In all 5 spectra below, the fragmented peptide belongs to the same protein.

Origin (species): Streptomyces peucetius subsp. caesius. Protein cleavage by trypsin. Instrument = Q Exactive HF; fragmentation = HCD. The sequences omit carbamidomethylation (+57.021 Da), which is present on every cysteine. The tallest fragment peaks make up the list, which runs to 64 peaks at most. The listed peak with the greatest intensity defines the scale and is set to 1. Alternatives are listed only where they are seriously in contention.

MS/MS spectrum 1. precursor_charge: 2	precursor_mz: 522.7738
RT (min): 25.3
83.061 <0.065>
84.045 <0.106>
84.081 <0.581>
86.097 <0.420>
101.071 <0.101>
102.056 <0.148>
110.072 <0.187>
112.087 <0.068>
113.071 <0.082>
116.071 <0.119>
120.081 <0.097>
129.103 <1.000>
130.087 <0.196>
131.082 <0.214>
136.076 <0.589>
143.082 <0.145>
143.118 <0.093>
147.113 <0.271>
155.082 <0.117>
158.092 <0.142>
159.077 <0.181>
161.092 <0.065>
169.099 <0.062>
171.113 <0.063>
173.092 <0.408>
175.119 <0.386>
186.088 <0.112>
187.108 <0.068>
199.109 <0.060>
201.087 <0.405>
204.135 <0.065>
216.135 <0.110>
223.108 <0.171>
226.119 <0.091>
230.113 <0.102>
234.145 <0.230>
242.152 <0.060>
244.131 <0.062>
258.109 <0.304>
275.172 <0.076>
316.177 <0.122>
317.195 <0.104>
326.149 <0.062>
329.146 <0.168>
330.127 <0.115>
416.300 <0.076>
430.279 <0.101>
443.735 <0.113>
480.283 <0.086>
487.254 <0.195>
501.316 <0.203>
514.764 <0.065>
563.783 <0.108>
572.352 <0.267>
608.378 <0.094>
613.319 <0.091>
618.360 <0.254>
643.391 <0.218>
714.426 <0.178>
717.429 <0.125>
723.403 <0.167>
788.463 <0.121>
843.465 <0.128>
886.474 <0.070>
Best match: ASYDKFVSK - near certain, 99%
Identified fragments: 147.113 (y(1)), 234.145 (y(2)), 480.283 (y(4)), 608.378 (y(5)), 723.403 (y(6)), 886.474 (y(7)), 443.735 (y(7)(2+)), 487.254 (y(8)(2+)), 159.077 (b(2)), 129.103 (y(1)-18), 130.087 (y(1)-17), 216.135 (y(2)-18), 131.082 (a(2)), 84.081 (Imm-K-17), 120.081 (Imm-F), 136.076 (Imm-Y)

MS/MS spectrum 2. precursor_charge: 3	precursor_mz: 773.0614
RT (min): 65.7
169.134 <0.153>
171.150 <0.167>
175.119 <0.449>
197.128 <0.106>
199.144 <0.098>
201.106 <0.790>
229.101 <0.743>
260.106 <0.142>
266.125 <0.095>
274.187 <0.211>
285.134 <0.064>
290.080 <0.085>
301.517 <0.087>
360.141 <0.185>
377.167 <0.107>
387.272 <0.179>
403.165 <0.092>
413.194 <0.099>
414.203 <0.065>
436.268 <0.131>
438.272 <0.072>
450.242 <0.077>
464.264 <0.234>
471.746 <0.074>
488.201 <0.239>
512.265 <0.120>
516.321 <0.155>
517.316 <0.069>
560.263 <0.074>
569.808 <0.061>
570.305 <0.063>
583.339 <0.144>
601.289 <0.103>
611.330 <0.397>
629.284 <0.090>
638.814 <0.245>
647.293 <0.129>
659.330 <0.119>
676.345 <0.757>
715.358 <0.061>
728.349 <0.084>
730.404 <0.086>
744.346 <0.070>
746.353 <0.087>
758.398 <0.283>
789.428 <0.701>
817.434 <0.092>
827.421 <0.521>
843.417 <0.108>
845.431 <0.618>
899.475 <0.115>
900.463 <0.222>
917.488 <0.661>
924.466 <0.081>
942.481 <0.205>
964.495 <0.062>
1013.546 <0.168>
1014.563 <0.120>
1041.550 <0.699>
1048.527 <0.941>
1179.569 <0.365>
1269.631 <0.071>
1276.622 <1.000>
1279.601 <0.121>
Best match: VVGAHFFSPVPMMQLCELVR - near certain, 99%
Identified fragments: 175.119 (y(1)), 274.187 (y(2)), 387.272 (y(3)), 676.345 (y(5)), 789.428 (y(6)), 917.488 (y(7)), 1048.527 (y(8)), 1179.569 (y(9)), 1276.622 (y(10)), 638.814 (y(10)(2+)), 199.144 (b(2)), 464.264 (b(5)), 611.330 (b(6)), 758.398 (b(7)), 845.431 (b(8)), 942.481 (b(9)), 471.746 (b(9)(2+)), 1041.550 (b(10)), 569.808 (b(11)(2+)), 899.475 (y(7)-18), 900.463 (y(7)-17), 450.242 (y(7)-18(2+)), 827.421 (b(8)-18), 924.466 (b(9)-18), 171.150 (a(2)), 436.268 (a(5)), 583.339 (a(6)), 730.404 (a(7)), 817.434 (a(8)), 169.134 (PV-28 internal), 197.128 (PV internal), 201.106 (PM-28 internal), 229.101 (PM internal), 260.106 (MQ internal), 266.125 (GAH internal), 285.134 (HF internal), 290.080 (CE internal), 360.141 (PMM internal), 403.165 (LCE internal), 413.194 (GAHF internal), 488.201 (PMMQ internal), 570.305 (b(11)(2+) M+1)

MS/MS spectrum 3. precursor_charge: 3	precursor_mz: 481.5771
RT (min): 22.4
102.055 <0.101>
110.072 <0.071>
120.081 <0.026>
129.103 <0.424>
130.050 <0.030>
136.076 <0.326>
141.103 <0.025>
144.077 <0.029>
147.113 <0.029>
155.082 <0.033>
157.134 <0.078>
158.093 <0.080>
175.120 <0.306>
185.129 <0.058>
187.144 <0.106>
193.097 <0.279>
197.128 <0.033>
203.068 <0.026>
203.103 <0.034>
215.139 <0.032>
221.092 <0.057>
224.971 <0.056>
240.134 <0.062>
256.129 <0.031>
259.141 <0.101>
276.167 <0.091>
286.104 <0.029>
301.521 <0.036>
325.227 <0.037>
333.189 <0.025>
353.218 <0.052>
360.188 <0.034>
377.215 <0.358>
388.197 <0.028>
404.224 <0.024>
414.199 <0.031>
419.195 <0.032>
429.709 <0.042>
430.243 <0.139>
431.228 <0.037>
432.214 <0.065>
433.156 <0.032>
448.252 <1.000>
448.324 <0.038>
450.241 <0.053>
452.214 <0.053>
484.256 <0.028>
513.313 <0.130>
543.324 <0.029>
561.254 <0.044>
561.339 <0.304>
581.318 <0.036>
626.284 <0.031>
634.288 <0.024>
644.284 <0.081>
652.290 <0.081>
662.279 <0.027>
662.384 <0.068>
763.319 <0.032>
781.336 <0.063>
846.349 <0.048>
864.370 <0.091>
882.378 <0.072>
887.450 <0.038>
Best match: GYKTSDETLATTR - near certain, 99%
Identified fragments: 175.120 (y(1)), 276.167 (y(2)), 377.215 (y(3)), 448.252 (y(4)), 561.339 (y(5)), 662.384 (y(6)), 221.092 (b(2)), 450.241 (b(4)), 652.290 (b(6)), 781.336 (b(7)), 882.378 (b(8)), 158.093 (y(1)-17), 259.141 (y(2)-17), 360.188 (y(3)-17), 430.243 (y(4)-18), 431.228 (y(4)-17), 543.324 (y(5)-18), 634.288 (b(6)-18), 763.319 (b(7)-18), 864.370 (b(8)-18), 626.284 (b(12)-17(2+)), 193.097 (a(2)), 157.134 (LA-28 internal), 185.129 (LA internal), 187.144 (TL-28 internal), 197.128 (TL-18 internal), 203.068 (SD internal), 203.103 (TT internal), 215.139 (TL internal), 433.156 (TSDE internal), 102.055 (Imm-E), 136.076 (Imm-Y)

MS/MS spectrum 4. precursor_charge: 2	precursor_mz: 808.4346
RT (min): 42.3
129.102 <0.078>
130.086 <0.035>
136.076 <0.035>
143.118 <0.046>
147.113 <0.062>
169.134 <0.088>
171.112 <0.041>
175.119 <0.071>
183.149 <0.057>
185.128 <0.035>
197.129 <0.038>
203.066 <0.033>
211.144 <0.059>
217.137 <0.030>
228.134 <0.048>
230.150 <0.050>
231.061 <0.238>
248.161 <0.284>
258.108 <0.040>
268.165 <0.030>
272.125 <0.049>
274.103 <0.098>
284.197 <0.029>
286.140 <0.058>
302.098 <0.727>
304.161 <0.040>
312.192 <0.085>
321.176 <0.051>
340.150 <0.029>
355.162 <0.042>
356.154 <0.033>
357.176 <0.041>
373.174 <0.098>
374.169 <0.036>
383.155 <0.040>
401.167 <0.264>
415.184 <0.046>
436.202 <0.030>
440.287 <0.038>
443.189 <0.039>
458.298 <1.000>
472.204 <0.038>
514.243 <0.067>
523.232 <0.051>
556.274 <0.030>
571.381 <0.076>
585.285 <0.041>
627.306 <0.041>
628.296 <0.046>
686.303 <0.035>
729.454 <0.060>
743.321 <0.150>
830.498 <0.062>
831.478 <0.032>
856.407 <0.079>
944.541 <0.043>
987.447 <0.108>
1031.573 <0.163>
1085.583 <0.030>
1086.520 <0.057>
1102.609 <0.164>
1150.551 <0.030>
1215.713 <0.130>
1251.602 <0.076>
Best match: DDAVLASNTSAIPITK - near certain, 99%
Identified fragments: 147.113 (y(1)), 248.161 (y(2)), 458.298 (y(4)), 571.381 (y(5)), 729.454 (y(7)), 830.498 (y(8)), 944.541 (y(9)), 1031.573 (y(10)), 1102.609 (y(11)), 231.061 (b(2)), 302.098 (b(3)), 401.167 (b(4)), 585.285 (b(6)), 129.102 (y(1)-18), 130.086 (y(1)-17), 230.150 (y(2)-18), 440.287 (y(4)-18), 1085.583 (y(11)-17), 383.155 (b(4)-18), 203.066 (a(2)), 274.103 (a(3)), 373.174 (a(4)), 143.118 (AV-28 internal), 171.112 (AV internal), 183.149 (IP-28 internal), 185.128 (LA internal), 211.144 (IP internal), 284.197 (AVL internal), 286.140 (DAV internal), 312.192 (PIT internal), 374.169 (ASNT internal)
Further peaks fit a co-eluting peptide: GDVQEVMLGYSDSSK, charge 2, m/z 807.87; its peaks: 272.125 (b(3)), 321.176 (y(3)), 436.202 (y(4)), 523.232 (y(5)), 628.296 (b(6)), 686.303 (y(6)), 743.321 (y(7)), 856.407 (y(8)), 987.447 (y(9)), 1086.520 (y(10))

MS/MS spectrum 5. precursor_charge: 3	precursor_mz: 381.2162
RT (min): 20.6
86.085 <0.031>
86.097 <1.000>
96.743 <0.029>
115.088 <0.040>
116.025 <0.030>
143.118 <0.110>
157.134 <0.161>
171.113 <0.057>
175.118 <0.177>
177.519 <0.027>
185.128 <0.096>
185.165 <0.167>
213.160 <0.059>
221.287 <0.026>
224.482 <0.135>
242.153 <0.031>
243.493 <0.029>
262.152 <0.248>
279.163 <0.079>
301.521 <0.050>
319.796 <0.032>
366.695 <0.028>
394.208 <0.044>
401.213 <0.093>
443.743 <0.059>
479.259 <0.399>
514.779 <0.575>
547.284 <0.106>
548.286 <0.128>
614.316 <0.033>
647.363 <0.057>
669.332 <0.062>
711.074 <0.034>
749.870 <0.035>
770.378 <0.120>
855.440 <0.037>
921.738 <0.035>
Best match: IAAVTERPER - near certain, 99%
Identified fragments: 175.118 (y(1)), 401.213 (y(3)), 279.163 (y(4)(2+)), 394.208 (y(6)(2+)), 443.743 (y(7)(2+)), 479.259 (y(8)(2+)), 514.779 (y(9)(2+)), 185.128 (b(2)), 669.332 (y(5)-17), 770.378 (y(6)-17), 157.134 (a(2)), 143.118 (AV-28 internal), 171.113 (AV internal), 86.097 (Imm-L/I)

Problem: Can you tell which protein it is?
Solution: 3-hydroxyacyl-CoA dehydrogenase family protein (OGH68_25120, A0ABY6IE16).

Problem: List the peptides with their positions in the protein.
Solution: ASYDKFVSK (47-55), DDAVLASNTSAIPITK (109-124), IAAVTERPER (125-134), VVGAHFFSPVPMMQLCELVR (135-154), GYKTSDETLATTR (155-167).

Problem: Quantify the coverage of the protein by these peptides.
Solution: Of 282 residues, they cover 68 (24%).